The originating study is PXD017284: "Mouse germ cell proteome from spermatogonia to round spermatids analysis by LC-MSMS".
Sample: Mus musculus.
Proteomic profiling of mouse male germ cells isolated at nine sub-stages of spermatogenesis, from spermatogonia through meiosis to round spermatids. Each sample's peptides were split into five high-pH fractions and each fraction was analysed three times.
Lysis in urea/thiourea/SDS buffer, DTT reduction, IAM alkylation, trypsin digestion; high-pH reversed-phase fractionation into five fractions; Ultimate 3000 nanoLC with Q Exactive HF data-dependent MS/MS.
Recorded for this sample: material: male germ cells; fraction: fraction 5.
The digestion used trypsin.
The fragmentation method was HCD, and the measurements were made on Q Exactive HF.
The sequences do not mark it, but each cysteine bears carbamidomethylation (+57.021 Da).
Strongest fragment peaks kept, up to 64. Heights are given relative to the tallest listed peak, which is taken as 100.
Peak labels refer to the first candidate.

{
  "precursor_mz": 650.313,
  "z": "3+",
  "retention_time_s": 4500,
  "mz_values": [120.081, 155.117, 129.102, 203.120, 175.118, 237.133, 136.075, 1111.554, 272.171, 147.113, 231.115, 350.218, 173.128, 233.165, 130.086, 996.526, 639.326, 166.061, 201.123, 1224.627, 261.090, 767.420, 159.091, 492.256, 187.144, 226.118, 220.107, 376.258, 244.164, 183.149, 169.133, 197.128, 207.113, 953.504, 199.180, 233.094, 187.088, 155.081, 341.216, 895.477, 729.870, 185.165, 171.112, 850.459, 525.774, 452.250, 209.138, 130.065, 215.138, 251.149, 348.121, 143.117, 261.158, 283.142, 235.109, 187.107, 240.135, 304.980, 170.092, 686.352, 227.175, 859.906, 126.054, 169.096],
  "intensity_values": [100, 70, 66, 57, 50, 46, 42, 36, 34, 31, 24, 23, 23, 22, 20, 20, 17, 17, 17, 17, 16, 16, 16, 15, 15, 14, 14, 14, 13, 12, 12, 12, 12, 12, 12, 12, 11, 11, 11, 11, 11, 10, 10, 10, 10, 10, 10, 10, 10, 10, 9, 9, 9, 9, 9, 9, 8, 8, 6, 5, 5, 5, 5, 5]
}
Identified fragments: [(175.118, "y1"), (492.256, "y4"), (639.326, "y5"), (767.420, "y6"), (895.477, "y7"), (996.526, "y8"), (1111.554, "y9"), (1224.627, "y10"), (686.352, "y11²⁺"), (729.870, "y12²⁺"), (859.906, "y14²⁺"), (231.115, "b2"), (348.121, "int(MES)"), (120.081, "imm(F)")]
Proposed peptides:
- VMMESFIDTQKFSVMR (secure, 99%)
Modifications: none
Chemical formula: C85H137N21O25S3
Matched intensity: 28%
Backbone bonds with an ion: 11 of 15